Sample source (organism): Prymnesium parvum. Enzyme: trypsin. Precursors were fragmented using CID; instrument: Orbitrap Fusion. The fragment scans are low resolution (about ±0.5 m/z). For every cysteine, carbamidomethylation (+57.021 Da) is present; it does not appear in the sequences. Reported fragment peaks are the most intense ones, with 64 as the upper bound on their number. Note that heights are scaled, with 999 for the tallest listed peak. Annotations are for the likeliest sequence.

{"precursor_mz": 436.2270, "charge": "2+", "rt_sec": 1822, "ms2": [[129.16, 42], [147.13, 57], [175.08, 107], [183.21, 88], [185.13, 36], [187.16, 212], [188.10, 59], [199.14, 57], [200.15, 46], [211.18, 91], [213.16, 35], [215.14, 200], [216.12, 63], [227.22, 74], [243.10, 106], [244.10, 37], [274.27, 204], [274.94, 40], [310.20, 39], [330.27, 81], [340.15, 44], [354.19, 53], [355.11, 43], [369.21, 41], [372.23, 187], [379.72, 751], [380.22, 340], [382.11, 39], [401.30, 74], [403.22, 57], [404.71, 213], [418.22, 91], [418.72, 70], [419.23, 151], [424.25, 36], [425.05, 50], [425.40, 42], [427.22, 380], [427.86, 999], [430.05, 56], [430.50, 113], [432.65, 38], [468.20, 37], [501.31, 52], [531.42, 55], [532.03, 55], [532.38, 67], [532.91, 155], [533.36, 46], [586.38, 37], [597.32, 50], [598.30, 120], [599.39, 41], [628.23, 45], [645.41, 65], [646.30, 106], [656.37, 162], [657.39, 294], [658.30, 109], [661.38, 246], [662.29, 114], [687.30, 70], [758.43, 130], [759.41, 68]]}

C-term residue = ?
Arginine, R.

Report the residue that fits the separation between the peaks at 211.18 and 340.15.
Here the gap is 128.97, a match for glutamate (E) with its residue mass of 129.04.

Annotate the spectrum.
175.08 (y1+ +R) | 274.27 (y2+ +V) | 403.22 (y3+ +E) | 532.38 (y4+ +E) | 661.38 (y5+ +E) | 758.43 (y6+ +P) | 379.72 (y6++) | 211.18 (b2+ +LP) | 340.15 (b3+ +E) | 598.30 (b5+ +EE) | 183.21 (a2+) | 427.22 (prec-H2O++) | 599.39 (b5+ isotope) | 662.29 (y5+ isotope) | 759.41 (y6+ isotope)

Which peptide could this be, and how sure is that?
* LPEEEVR [99%]